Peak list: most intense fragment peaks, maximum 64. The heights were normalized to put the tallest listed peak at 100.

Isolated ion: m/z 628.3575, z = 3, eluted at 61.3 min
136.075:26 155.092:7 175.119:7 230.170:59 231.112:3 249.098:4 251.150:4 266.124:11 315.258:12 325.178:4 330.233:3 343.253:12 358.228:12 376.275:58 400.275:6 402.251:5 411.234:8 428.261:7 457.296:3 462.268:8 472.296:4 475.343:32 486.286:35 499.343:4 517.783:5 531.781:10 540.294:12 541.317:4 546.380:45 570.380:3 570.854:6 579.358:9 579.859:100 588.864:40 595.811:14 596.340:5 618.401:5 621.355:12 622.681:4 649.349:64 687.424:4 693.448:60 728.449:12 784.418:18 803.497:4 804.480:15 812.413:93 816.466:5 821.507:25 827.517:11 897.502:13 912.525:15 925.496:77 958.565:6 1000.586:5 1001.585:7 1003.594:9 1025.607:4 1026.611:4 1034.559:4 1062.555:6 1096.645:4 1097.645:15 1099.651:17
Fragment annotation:
m/z 376.275: y1
m/z 475.343: y2
m/z 546.380: y3
m/z 693.448: y4
m/z 821.507: y5
m/z 958.565: y6
m/z 358.228: b1
m/z 486.286: b2
m/z 649.349: b3
m/z 812.413: b4
m/z 925.496: b5
m/z 1062.555: b6
m/z 531.781: b6^2
m/z 595.811: b7^2
m/z 804.480: y5-NH3
m/z 330.233: a1
m/z 621.355: a3
m/z 784.418: a4
m/z 897.502: a5
m/z 1034.559: a6
m/z 622.681: precursor-NH3^3
m/z 251.150: internal-LH
m/z 266.124: internal-HQ
m/z 136.075: immonium Y
m/z 230.170: cleaved tag
Sequence: [TMT6plex]-QQYYLHQFAVK[TMT6plex]
How sure: high, 99%
Mods: a TMT 6/10/11-plex tag on the N-terminus and a TMT 6/10/11-plex tag on K11 | Calculated mass: 1882.0507 Da | Precursor error: -0.0 ppm | Share of listed intensity explained: 64% | Cleavages seen: 10 of 10 | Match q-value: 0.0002 | Observed mass: 1882.051 Da | Order taken from the database: none

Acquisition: Species: Drosophila melanogaster. The sample: run type: fraction series; strain: w1118; material: thorax (skeletal muscle), male; mixed conditions: age 1 week and 8 weeks; fraction: 5. Proteins were proteolysed with trypsin. The spectra come from Orbitrap Fusion, and fragmentation was by HCD.